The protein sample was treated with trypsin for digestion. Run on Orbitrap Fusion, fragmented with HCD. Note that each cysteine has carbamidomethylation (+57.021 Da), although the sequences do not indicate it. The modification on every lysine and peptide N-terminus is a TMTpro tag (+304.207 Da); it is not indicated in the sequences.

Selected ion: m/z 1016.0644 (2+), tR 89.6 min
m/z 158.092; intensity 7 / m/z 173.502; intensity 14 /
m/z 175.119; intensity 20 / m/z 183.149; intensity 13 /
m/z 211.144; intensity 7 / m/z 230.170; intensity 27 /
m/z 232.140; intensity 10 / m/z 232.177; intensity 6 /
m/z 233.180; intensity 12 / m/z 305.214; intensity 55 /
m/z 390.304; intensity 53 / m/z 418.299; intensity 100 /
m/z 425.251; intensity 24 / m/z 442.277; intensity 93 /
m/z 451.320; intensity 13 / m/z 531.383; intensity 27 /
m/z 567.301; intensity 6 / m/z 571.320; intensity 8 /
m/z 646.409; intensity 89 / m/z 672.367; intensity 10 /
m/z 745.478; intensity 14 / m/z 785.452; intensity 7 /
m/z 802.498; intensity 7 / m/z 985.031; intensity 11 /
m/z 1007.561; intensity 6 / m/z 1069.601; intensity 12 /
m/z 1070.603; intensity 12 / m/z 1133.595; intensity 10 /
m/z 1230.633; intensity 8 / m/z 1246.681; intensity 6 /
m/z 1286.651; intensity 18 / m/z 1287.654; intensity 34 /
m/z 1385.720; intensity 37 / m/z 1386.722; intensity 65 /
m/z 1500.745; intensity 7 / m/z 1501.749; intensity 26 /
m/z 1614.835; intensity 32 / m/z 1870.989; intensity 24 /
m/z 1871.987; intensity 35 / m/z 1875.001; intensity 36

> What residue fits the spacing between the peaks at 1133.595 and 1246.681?
Gap 113.086: leucine or isoleucine (L/I), residue mass 113.084.

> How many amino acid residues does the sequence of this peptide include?
17 residues long.

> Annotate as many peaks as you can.
175.119 y1
232.140 y2
442.277 y4
571.320 y5
672.367 y6
785.452 y7
1069.601 y11
1286.651 y13
1385.720 y14
1500.745 y15
418.299 b1
531.383 b2
646.409 b3
745.478 b4
802.498 b5
1133.595 b9
1246.681 b10
158.092 y1-17
425.251 y4-17
390.304 a1
183.149 internal PL-28
211.144 internal PL
305.214 intact tag
1070.603 y11 M+1

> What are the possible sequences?
ILDVGCGGGLLTEPLGR
Estimated confidence: confident

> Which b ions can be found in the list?
b1, b2, b3, b4, b5, b9 and b10.